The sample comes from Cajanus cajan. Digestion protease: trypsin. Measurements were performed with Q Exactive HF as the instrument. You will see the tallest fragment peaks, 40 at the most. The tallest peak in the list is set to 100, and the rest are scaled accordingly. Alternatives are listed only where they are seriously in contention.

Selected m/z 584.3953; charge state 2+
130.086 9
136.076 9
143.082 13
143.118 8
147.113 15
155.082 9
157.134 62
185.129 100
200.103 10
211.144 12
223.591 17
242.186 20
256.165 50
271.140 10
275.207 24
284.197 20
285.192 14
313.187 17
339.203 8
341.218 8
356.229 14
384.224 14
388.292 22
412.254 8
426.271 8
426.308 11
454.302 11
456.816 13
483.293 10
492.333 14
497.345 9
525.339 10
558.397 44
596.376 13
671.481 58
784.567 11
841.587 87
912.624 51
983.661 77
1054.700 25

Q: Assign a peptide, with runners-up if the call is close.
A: LAAAGILGILKK - 0.99

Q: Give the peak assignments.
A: 185.129 b2 | 841.587 y8 | 983.661 y10 | 157.134 a2 | 671.481 y6 | 912.624 y9 | 256.165 b3 | 558.397 y5 | 1054.700 y11 | 275.207 y2 | 388.292 y3 | 242.186 int(LK) | 284.197 int(GIL) | 313.187 int(AAGI) | 147.113 y1 | 492.333 y10(2+) | 356.229 a5 | 384.224 b5 | 143.082 int(AA) | 456.816 y9(2+) | 784.567 y7 | 200.103 int(AAG) | 271.140 int(AAAG) | 130.086 y1-NH3 | 341.218 int(GILG)

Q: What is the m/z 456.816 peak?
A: It is y9(2+) at m/z 456.816: the last 9 residues (AGILGILKK), charge 2+.

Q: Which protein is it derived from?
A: Phosphotransferase (KK1_023826, A0A151TKA3), residues 409 to 420.